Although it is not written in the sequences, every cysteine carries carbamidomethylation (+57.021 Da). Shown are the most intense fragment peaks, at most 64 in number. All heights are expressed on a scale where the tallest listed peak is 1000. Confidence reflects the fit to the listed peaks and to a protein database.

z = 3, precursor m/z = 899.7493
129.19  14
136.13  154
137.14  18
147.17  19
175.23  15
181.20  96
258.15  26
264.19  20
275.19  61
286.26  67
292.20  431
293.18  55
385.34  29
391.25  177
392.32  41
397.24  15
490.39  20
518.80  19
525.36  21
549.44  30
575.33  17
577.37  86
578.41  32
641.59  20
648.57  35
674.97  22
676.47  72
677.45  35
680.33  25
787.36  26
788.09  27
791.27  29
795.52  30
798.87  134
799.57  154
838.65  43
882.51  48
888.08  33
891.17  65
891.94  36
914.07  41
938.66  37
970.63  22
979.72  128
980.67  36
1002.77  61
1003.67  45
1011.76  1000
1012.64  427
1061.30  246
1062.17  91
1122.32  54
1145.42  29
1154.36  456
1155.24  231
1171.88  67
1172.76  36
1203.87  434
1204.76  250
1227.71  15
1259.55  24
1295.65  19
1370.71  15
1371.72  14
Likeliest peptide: YQVWVPQAEVSDKQEDDEM(+15.99)EKK - high
PTMs: oxidation on M19
Formula: C116H177N29O43S
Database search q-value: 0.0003
Fragment annotation: 129.19 is y1-H2O+, 136.13 is imm Y, 147.17 is y1+, 258.15 is y2-NH3+, 264.19 is a2+, 292.20 is b2+, 391.25 is b3+, 392.32 is b3+ 13C, 577.37 is b4+, 578.41 is b4+ 13C, 676.47 is b5+, 677.45 is b5+ 13C, 680.33 is y5+, 795.52 is y6+, 798.87 is y13++, 1011.76 is y17++, 1061.30 is y18++, 1154.36 is y19++, 1203.87 is y20++, 1295.65 is y10+

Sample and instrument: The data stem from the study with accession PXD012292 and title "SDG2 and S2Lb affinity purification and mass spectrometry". Material from Arabidopsis thaliana was analysed. Anti-GFP or anti-MYC trap immunoprecipitation from 10-day-old seedlings in modified RIPA buffer; single SDS-PAGE gel slice, in-gel trypsin/LysC digestion; nanoLC C18 100-min gradient on Orbitrap Fusion, HCD MS/MS in ion trap. Experimental condition: material: seedlings; time: 10 days old. Proteolysis was carried out with trypsin. Instrument of acquisition: Orbitrap Fusion. MS2 resolution: low (0.5 m/z tolerance).